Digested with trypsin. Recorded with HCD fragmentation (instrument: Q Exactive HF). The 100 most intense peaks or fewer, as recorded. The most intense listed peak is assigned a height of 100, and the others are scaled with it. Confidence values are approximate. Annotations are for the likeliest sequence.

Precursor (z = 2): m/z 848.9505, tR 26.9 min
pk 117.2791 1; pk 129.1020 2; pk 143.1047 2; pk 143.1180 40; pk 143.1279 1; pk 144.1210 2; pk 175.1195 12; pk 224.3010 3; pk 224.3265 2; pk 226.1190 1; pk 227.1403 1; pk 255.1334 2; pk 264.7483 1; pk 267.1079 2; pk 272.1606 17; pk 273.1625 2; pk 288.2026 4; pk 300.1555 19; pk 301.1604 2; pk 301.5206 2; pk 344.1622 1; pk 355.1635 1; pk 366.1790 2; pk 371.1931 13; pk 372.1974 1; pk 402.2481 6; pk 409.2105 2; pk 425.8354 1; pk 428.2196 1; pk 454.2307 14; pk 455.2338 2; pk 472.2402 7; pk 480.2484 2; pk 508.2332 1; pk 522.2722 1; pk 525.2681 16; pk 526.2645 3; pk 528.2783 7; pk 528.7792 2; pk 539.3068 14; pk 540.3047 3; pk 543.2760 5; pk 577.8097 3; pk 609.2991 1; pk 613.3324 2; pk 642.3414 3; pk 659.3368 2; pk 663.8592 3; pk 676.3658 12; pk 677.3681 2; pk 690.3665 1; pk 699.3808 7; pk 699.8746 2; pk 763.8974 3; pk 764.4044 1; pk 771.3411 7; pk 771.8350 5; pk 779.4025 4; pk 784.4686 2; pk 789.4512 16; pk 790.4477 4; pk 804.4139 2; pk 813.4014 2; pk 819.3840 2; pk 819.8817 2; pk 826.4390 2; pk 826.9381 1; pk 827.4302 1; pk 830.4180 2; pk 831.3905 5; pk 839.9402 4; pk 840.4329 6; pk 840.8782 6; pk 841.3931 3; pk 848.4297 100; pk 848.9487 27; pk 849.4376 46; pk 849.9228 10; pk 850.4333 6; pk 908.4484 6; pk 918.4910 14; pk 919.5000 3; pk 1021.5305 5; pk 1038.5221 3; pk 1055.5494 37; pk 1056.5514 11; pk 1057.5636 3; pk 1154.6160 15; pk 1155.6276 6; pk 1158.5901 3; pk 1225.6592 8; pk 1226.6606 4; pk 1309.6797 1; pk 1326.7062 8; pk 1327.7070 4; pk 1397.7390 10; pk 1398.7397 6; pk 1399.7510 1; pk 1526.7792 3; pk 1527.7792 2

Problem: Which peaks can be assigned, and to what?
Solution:
175.1195,y1
288.2026,y2
402.2481,y3
539.3068,y4
676.3658,y5
789.4512,y6
918.4910,y7
1055.5494,y8
528.2783,y8²⁺
1154.6160,y9
577.8097,y9²⁺
1225.6592,y10
613.3324,y10²⁺
1326.7062,y11
663.8592,y11²⁺
1397.7390,y12
699.3808,y12²⁺
1526.7792,y13
763.8974,y13²⁺
300.1555,b2
371.1931,b3
472.2402,b4
543.2760,b5
642.3414,b6
779.4025,b7
908.4484,b8
1021.5305,b9
1158.5901,b10
522.2722,y4-NH3
659.3368,y5-NH3
1038.5221,y8-NH3
1309.6797,y11-NH3
690.3665,y12-H2O²⁺
454.2307,b4-H2O
525.2681,b5-H2O
143.1180,a1
272.1606,a2
839.9402,parent-H2O²⁺
840.4329,parent-NH3²⁺
848.9487,parent²⁺
267.1079,int. HE
366.1790,int. VHE
144.1210,a1 13C
273.1625,a2 13C
301.1604,b2 13C
372.1974,b3 13C
455.2338,b4-H2O 13C
528.7792,y8²⁺ 13C
677.3681,y5 13C
764.4044,y13²⁺ 13C
790.4477,y6 13C
919.5000,y7 13C
1056.5514,y8 13C
1057.5636,y8 13C2
1155.6276,y9 13C
1226.6606,y10 13C
1327.7070,y11 13C
1398.7397,y12 13C
1399.7510,y12 13C2
1527.7792,y13 13C

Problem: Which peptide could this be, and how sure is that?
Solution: (+57.02)-LEATAVHELHHNLR
Certainty: 0.90

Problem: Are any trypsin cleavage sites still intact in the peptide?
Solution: No missed cleavages.